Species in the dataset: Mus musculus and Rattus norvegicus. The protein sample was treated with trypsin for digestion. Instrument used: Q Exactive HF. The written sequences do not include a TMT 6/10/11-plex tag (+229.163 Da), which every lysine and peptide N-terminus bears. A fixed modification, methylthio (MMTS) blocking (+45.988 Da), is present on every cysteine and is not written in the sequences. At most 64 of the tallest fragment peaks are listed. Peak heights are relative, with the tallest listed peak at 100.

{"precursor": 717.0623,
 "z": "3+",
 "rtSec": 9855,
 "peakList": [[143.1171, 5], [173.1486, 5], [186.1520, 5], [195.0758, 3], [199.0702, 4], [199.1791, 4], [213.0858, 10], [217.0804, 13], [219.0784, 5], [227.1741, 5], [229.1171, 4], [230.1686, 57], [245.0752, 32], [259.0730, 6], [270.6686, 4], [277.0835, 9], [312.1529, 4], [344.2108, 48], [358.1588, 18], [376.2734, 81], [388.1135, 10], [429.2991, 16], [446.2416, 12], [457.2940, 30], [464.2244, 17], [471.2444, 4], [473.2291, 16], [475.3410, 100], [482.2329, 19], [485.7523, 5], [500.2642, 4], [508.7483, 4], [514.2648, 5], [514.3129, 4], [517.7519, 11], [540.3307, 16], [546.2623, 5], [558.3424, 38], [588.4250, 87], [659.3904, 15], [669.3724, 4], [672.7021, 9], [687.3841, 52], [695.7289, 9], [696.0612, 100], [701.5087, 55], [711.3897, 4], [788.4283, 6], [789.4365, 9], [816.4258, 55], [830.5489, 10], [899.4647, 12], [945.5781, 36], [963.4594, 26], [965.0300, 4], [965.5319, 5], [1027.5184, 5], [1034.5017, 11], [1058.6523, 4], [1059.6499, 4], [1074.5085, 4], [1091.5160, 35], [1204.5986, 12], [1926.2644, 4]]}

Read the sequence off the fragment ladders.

Given a precursor m/z of 717.0623 and a charge of 3+, the neutral mass equals 2148.165 Da.

The y ladder begins at 19.018 (water plus a proton) and is read from the C-terminus:
y1 376.2734: +357.2556 = K(+229.16)
y2 475.3410: +99.0676 = V
y3 588.4250: +113.0840 = L/I
y4 701.5087: +113.0837 = L/I
y5 830.5489: +129.0402 = E
y6 945.5781: +115.0292 = D
y7 1058.6523: +113.0742 = L/I
From the last y ion to the intact peptide (MH+): 1090.52 = residues left unassigned

The b ladder begins at 1.007 (a proton) and is read from the N-terminus:
b1 344.2108: +343.2035 = N with the terminal +229.16
b2 457.2940: +113.0832 = L/I
b3 558.3424: +101.0484 = T
b4 687.3841: +129.0417 = E
b5 816.4258: +129.0417 = E
b6 963.4594: +147.0336 = M(+15.99)
b7 1034.5017: +71.0423 = A
b8 1091.5160: +57.0143 = G
b9 1204.5986: +113.0826 = L/I

Peptide match NLTEEM[Oxidation]AGLDEIIVK; calc. mass 2148.175 Da. Note that the steps do not separate L from I.

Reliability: almost certain
Marked peaks:
- 199.1791: II-CO internal
- 217.0804: DE-CO internal
- 219.0784: M[Oxidation]A internal
- 227.1741: II internal
- 229.1171: LD internal
- 230.1686: tag ion
- 245.0752: DE internal
- 259.0730: EM[Oxidation]-H2O internal
- 277.0835: EM[Oxidation] internal
- 344.2108: b1
- 358.1588: LDE internal
- 376.2734: y1
- 429.2991: a2
- 457.2940: b2
- 471.2444: LDEI internal
- 475.3410: y2
- 540.3307: b3-H2O
- 558.3424: b3
- 588.4250: y3
- 659.3904: a4
- 669.3724: b4-H2O
- 687.3841: b4
- 695.7289: precursor-CH4SO+++
- 701.5087: y4
- 711.3897: precursor-NH3+++
- 788.4283: a5
- 816.4258: b5
- 830.5489: y5
- 899.4647: b6-CH4SO
- 945.5781: y6
- 963.4594: b6
- 1027.5184: b8-CH4SO
- 1034.5017: b7
- 1058.6523: y7
- 1059.6499: y7 isotope
- 1091.5160: b8
- 1204.5986: b9